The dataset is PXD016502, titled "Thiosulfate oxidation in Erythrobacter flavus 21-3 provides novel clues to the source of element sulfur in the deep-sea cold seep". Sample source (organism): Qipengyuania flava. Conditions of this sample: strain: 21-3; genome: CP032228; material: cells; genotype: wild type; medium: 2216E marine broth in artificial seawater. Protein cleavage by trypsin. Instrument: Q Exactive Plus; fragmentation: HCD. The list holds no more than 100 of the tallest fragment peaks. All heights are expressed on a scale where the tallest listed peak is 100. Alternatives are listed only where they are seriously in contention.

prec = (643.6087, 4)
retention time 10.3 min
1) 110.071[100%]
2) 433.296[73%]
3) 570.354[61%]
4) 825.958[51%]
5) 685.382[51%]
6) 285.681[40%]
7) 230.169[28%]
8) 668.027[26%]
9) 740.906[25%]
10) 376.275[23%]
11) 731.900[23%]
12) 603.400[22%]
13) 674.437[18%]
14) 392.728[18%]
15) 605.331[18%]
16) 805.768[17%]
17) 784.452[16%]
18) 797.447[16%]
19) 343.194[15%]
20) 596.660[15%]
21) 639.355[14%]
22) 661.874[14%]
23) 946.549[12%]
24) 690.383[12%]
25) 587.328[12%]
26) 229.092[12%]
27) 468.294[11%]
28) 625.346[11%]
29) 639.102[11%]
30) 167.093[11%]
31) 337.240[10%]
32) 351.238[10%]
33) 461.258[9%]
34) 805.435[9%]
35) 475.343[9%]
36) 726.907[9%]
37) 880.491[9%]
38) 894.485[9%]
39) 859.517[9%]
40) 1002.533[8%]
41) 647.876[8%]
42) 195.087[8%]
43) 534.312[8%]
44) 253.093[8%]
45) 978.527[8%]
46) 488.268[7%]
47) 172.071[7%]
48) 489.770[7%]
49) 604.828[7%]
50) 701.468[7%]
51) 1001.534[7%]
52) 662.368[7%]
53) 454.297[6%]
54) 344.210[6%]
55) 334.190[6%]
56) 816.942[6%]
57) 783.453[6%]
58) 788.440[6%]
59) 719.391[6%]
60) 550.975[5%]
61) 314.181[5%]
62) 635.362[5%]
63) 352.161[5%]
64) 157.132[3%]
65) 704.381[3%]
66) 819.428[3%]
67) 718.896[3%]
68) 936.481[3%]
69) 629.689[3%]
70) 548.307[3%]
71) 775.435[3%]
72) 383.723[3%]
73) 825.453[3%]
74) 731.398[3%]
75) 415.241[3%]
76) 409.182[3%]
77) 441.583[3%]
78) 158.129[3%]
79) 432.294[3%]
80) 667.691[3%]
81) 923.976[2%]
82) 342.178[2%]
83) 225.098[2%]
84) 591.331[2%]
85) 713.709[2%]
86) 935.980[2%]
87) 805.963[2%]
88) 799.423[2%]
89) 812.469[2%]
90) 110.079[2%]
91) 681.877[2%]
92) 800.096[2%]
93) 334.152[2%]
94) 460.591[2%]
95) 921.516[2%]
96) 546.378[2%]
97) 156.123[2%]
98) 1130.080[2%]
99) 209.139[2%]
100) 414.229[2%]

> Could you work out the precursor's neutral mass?
Neutral mass = 4 × (m/z − 1.00728) = 2570.406 Da.

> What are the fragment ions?
y1 +K[TMT6plex] at 376.275, y2 +G at 433.296, y3 +H at 570.354, y3++ at 285.681, y4 +D at 685.382, y4++ at 343.194, y5 +V at 784.452, y5++ at 392.728, y6 +H at 921.516, y6++ at 461.258, y7 +G at 978.527, y7++ at 489.770, y10++ +GTI at 625.346, y15++ at 935.980, b1 +[TMT6plex]-N at 344.210, b2 +K[TMT6plex] at 701.468, b2++ at 351.238, b4++ +PH at 468.294, b5++ +C[Carbamidomethyl] at 548.307, b6++ +N at 605.331, b7++ +I at 661.874, b7+++ at 441.583, b8++ +G at 690.383, b8+++ at 460.591, b9++ +T at 740.906, b10++ +I at 797.447, b11++ +G at 825.958, b11+++ at 550.975, b12++ +H at 894.485, b12+++ at 596.660, b13+++ +V at 629.689, b14++ +D at 1001.534, b14+++ at 668.027, b15+++ +H at 713.709, y4-H2O++ at 334.190, y5-H2O++ at 383.723, b9-H2O++ at 731.900, b10-H2O++ at 788.440, prec-H2O++++ at 639.102, prec-NH3++++ at 639.355, internal GH-CO at 167.093, internal GH at 195.087, internal DH-CO at 225.098, internal DH at 253.093, internal HVD at 352.161, internal GHVD at 409.182, immonium H at 110.071, cleaved tag at 230.169, y15++ isotope at 936.481

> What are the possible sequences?
[TMT6plex]-NK[TMT6plex]PHC[Carbamidomethyl]NIGTIGHVDHGK[TMT6plex], probability 0.99

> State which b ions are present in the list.
b1, b2, b4, b5, b6, b7, b8, b9, b10, b11, b12, b13, b14 and b15.

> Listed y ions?
y1, y2, y3, y4, y5, y6, y7, y10 and y15.

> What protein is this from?
Elongation factor Tu (tuf1, A0A3T1CJW6), residues 9 to 25 (not unique: other genes encoding it, 1).

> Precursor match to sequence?
Since the calculated m/z is 643.6100, the error works out to -2.0 ppm.